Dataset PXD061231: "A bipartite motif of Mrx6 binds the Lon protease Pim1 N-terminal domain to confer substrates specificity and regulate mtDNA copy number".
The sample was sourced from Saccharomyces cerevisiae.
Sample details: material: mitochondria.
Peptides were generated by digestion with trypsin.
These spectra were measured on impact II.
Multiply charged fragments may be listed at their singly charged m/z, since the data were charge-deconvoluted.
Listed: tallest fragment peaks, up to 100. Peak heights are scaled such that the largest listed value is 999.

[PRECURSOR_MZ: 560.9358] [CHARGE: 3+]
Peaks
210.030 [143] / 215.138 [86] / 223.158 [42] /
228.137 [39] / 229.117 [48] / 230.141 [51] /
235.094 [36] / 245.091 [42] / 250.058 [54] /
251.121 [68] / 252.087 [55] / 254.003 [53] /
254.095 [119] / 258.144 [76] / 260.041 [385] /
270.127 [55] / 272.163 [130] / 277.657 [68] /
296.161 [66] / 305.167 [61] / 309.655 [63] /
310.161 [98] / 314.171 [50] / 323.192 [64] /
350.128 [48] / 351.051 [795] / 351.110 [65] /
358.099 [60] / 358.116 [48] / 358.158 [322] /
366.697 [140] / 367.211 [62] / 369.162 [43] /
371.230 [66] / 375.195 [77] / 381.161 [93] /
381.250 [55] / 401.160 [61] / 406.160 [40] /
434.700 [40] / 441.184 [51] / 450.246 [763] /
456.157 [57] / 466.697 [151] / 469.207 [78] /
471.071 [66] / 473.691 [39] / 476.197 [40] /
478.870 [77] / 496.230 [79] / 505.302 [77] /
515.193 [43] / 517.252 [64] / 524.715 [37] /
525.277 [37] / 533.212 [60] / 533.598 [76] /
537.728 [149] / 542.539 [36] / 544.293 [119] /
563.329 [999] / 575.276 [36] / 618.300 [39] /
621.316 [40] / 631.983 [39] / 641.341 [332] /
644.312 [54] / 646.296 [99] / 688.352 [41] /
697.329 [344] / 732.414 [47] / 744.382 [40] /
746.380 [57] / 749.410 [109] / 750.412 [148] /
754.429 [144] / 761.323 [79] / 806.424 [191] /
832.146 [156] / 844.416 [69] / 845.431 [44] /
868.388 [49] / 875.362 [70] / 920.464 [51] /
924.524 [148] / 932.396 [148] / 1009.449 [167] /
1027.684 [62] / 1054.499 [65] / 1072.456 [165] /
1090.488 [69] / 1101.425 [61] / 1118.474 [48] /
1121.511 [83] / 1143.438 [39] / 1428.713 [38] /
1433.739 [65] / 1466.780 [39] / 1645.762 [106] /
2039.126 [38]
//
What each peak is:
366.697 → y(5)-NH3^2
381.161 → b(7)^2
450.246 → y(3)
466.697 → b(9)^2
476.197 → b(4)
515.193 → b(5)-H2O
533.212 → b(5)
563.329 → y(4)
618.300 → a(6)
646.296 → b(6)
697.329 → b(7)-CH4SO
749.410 → y(5)
761.323 → b(7)
806.424 → y(6)
868.388 → b(9)-CH4SO
875.362 → b(8)
920.464 → y(7)
932.396 → b(9)
1101.425 → b(10)-NH3
1118.474 → b(10)
Proposed sequence: M[+15.9949]GRDGIDNGWIQFR
Probability correct: 0.99
Modifications: oxidation on M1
Elemental formula: C72H109N23O22S
Theoretical neutral mass: 1679.7838 Da
Intensity explained: 33%
Backbone bonds with an ion: 8 of 13
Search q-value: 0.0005
Organism: Saccharomyces cerevisiae
Observed mass: 1679.786 Da